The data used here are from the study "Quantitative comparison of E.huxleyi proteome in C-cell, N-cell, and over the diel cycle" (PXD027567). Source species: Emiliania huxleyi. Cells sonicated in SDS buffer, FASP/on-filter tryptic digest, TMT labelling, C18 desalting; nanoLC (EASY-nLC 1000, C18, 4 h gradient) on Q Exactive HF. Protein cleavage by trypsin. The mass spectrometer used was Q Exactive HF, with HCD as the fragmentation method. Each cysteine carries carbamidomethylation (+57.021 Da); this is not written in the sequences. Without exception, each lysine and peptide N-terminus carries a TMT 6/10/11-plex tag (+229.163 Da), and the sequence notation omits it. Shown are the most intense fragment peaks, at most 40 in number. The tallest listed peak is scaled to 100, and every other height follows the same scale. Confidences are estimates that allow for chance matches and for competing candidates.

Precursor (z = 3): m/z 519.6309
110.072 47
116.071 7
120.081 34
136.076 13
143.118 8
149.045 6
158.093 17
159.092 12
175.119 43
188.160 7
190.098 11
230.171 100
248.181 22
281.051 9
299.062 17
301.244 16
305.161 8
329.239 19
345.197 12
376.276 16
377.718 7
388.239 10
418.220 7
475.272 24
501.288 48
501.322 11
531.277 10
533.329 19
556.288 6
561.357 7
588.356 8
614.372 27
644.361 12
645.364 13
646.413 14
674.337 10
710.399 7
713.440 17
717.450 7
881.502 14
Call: VGDIVVAGAQWGR (secure)
Modified residues: only the fixed ones
Formula: C67[13C]4H114N19[15N]O19
Calculated mass: 1555.8674 Da
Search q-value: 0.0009
Neutral mass: 1555.871 Da
Residues whose order the peaks leave open: G2-D3, V6-A7, G8-Q10, W11-G12
Identified fragments: cleaved tag at 230.171; b_3 at 501.288; y_1 at 175.119; b_4 at 614.372; b_1 at 329.239; b_5 at 713.440; y_1-NH3 at 158.093; a_1 at 301.244; Imm-W at 159.092; y_6 at 674.337; y_3 at 418.220